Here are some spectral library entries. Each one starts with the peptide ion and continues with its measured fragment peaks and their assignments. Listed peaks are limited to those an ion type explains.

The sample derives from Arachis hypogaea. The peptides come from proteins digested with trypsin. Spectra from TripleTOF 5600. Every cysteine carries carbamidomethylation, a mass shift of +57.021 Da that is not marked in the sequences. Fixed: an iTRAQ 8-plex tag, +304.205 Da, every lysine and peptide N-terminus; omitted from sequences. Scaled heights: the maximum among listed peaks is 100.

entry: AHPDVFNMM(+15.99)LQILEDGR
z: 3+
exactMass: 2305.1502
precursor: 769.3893
m_z: [110.072,158.091,175.118,232.141,312.156,330.141,376.248,476.217,485.310,513.315,543.284,573.268,589.284,608.799,702.389,725.391,812.425,824.459,830.448,925.496,971.531,1085.564,1188.618,1216.588,1363.637]
h: [51,23,40,61,27,23,100,21,27,85,38,15,40,13,42,66,32,21,23,13,17,15,21,12,17]
ion: ["imm H","y1-NH3","y1","y2","internal PDV","y3-NH3","b1","y4","a2","b2","b7++","internal PDVFN","y5","b8++","y6","b4","y7-H2O","b5","y7","y8-H2O","b6","b7","a8","b8","b9"]
Est. probability: 0.95

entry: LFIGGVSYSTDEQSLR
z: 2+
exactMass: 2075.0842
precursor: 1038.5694
m_z: [175.119,288.201,390.302,418.294,503.300,537.368,565.368,632.332,650.446,678.443,735.480,747.374,792.501,848.401,863.563,891.560,978.580,1141.649,1185.522,1284.617,1341.626,1380.640,1398.661,1444.765]
h: [12,8,8,100,8,16,51,45,11,35,9,6,11,7,6,18,9,6,17,7,15,5,46,8]
ion: ["y1","y2","a1","b1","y4","a2","b2","y5","a3","b3","b4","y6","b5","y7","a6","b6","b7","b8","y10","y11","y12","y13-H2O","y13","b11"]
Est. probability: 0.99

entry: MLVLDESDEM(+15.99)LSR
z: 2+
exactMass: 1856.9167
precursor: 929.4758
m_z: [175.120,408.250,436.251,522.271,549.329,648.394,761.480,876.513,918.418,1097.454,1146.526,1207.625,1210.513,1336.663,1422.688,1857.925]
h: [6,3,12,2,8,8,2,6,6,3,3,4,6,2,5,100]
ion: ["y1","a1","b1","y4","b2","b3","b4","b5","y8-CH4SO","y9","y10-CH4SO","b8","y10","b9","y12","parent"]
Est. probability: 0.99

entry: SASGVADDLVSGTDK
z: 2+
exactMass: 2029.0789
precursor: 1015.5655
m_z: [305.212,392.245,445.268,451.317,463.287,532.301,607.340,667.382,724.419,777.442,811.448,892.460,892.486,1006.524,1007.044,1023.591,1120.612,1219.645,1253.638,1324.685,1464.737,2030.079]
h: [2,4,2,6,3,2,2,1,2,2,4,3,4,6,4,3,3,3,1,2,1,100]
ion: ["whole tag","b1","b2-H2O","y1","b2","b3-H2O","b4","y3","y4","b6","y5","b7","y6-H2O","parent-H2O++","parent-NH3++","y7","y8-H2O","b10","y9","y10","b13","parent"]
Est. probability: 0.99